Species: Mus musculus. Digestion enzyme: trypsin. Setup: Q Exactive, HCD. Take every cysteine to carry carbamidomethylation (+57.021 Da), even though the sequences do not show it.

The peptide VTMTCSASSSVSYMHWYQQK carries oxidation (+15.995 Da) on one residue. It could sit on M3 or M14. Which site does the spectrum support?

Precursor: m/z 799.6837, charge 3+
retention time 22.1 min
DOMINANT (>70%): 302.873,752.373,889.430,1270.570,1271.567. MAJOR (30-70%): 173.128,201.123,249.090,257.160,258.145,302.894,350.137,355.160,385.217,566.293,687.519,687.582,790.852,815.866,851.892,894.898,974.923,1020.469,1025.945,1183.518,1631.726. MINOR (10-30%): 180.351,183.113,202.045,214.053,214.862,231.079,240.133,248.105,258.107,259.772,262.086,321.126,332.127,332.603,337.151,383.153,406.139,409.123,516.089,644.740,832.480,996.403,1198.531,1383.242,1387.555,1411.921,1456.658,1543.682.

It is on M3, making the peptide VTM(ox)TCSASSSVSYMHWYQQK. The ion evidence from y13^2 at 815.866, y15^2 at 894.898 and y9 at 1270.570 matches a modified M3 and not a modification on M14.

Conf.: 0.99
What each peak is:
  566.293 y4
  752.373 y5
  889.430 y6
  1020.469 y7
  1183.518 y8
  1270.570 y9
  1456.658 y11
  1543.682 y12
  815.866 y13^2
  894.898 y15^2
  974.923 y16^2
  201.123 b2
  257.160 y2-18
  258.145 y2-17
  385.217 y3-18
  183.113 b2-18
  173.128 a2
  332.127 int. TM(ox)T-18
  350.137 int. TM(ox)T
  406.139 int. CSAS
  409.123 int. M(ox)TC
  1271.567 y9 iso1